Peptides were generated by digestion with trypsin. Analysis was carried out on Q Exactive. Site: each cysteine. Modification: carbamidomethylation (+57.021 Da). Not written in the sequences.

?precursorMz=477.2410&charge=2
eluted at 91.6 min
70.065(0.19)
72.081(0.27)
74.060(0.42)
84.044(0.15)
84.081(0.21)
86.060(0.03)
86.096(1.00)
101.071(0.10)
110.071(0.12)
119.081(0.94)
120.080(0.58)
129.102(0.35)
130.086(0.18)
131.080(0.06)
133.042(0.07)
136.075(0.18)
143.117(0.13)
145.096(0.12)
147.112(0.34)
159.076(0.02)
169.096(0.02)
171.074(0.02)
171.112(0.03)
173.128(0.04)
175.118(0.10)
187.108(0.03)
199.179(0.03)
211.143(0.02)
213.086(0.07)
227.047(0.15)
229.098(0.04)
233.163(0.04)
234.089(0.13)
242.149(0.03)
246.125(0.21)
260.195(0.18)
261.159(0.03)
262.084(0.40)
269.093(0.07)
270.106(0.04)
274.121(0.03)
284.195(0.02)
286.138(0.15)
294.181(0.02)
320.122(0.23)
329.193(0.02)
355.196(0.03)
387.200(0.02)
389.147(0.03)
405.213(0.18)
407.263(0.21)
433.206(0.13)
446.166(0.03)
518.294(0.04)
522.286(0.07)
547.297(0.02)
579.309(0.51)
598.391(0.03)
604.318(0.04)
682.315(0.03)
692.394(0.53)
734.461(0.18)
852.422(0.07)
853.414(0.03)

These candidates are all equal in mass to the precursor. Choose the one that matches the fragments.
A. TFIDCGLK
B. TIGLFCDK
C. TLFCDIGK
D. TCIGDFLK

D = TCIGDFLK. Compare the matched b and y ions: 3 for A, 3 for B, 2 for C and 8 for D.

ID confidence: very high
Labelled peaks: 74.060 a1 | 84.081 immonium K-NH3 | 86.096 immonium L/I | 120.080 immonium F | 129.102 y1-H2O | 130.086 y1-NH3 | 133.042 immonium C(cam) | 143.117 int. IG-CO | 147.112 y1 | 171.112 int. IG | 233.163 int. FL-CO | 234.089 a2 | 246.125 int. CI-CO | 260.195 y2 | 261.159 int. FL | 262.084 b2 | 274.121 int. CI | 286.138 int. IGD | 320.122 int. GDF | 407.263 y3 | 433.206 int. IGDF | 446.166 int. CIGD | 522.286 y4 | 579.309 y5 | 692.394 y6 | 852.422 y7